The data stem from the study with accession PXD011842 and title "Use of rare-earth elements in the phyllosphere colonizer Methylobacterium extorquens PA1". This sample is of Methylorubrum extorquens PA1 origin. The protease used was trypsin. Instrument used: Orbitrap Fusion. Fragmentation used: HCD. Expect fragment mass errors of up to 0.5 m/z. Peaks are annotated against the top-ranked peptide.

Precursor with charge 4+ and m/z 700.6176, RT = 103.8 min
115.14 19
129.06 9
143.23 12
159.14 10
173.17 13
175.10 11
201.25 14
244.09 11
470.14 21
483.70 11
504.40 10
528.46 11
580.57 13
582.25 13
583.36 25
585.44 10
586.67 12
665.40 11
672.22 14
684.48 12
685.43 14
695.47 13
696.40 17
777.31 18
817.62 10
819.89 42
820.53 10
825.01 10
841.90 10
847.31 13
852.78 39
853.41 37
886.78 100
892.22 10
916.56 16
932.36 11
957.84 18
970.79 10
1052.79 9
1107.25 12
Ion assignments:
y1	175.10
y4	470.14
y5	583.36
y6	696.40
y14++	841.90
y16++	970.79
y17+++	685.43
y18++	1107.25
y20+++	819.89
y21+++	852.78
y22+++	886.78
b1	143.23
b2	244.09
b17++	1052.79
a1	115.14
Putative peptide: [+43.0058]-VTVEDC[+57.0215]IEKVENRFELVLLASHR - 0.65